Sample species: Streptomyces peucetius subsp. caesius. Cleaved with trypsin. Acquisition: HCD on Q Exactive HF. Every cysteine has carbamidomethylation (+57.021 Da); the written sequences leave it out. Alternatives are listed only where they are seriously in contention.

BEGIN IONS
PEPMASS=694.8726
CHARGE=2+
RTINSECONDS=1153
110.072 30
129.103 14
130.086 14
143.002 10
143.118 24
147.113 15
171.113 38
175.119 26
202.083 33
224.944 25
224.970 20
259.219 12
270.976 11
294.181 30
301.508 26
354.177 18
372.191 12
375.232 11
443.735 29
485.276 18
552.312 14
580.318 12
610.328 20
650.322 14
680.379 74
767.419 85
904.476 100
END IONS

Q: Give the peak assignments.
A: {"imm(H)": 110.072, "a2": 143.118, "b2": 171.113, "y1": 175.119, "internal-SN": 202.083, "b4-H2O": 354.177, "b4": 372.191, "y3": 375.232, "y8-H2O^2": 443.735, "b5": 485.276, "y6": 680.379, "y7": 767.419, "y8": 904.476}

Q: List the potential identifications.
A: AVSNIHSPAHTVR (confident, 99%)

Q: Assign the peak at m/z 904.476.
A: m/z 904.476: y8, the last 8 residues (HSPAHTVR), charge 1+.

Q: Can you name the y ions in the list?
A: y1, y3, y6, y7 and y8.

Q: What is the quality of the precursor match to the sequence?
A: The calculated m/z equals 694.8733; accordingly, the error equals -1.0 ppm.

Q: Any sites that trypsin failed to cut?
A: The peptide contains none.